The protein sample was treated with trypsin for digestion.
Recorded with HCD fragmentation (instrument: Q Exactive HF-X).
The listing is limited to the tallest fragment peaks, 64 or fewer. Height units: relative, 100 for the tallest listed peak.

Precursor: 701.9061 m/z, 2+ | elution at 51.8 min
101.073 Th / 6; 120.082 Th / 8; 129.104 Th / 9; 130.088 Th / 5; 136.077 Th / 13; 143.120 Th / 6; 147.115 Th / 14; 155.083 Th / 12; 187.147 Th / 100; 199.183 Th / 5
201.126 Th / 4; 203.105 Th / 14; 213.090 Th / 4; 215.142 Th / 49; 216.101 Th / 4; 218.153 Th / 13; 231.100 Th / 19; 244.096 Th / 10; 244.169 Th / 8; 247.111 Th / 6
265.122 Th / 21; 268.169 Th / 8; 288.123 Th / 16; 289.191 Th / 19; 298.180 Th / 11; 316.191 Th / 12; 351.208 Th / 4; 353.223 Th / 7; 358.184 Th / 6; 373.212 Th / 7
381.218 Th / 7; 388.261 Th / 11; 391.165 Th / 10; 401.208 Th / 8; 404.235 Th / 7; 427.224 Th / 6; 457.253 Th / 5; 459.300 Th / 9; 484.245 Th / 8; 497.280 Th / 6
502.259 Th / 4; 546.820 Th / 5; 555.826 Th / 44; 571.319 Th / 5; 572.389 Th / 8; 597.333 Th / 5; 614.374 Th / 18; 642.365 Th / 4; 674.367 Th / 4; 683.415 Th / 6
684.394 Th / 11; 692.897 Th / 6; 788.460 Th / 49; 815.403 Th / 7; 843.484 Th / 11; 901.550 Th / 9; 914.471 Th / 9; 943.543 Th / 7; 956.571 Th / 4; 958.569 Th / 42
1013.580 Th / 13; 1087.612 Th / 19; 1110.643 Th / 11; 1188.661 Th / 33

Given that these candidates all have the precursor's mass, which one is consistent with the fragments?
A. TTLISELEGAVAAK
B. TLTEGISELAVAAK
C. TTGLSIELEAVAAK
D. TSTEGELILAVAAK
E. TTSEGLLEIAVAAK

Choice B, TLTEGISELAVAAK. b and y ions with a match: 8 for A, 13 for B, 9 for C, 5 for D and 7 for E.

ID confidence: 0.90
Ions assigned: 129.104 y1-H2O; 130.088 y1-NH3; 147.115 y1; 187.147 a2; 201.126 y2-NH3; 203.105 int(TE-CO); 213.090 int(TE-H2O); 215.142 b2; 218.153 y2; 231.100 int(TE); 288.123 int(TEG); 289.191 y3; 298.180 b3-H2O; 316.191 b3; 388.261 y4; 401.208 int(LTEG); 427.224 b4-H2O; 459.300 y5; 484.245 b5-H2O; 502.259 b5; 572.389 y6; 597.333 b6-H2O; 683.415 y7-H2O; 692.897 precursor-H2O++; 788.460 y8; 901.550 y9; 958.569 y10; 1087.612 y11; 1188.661 y12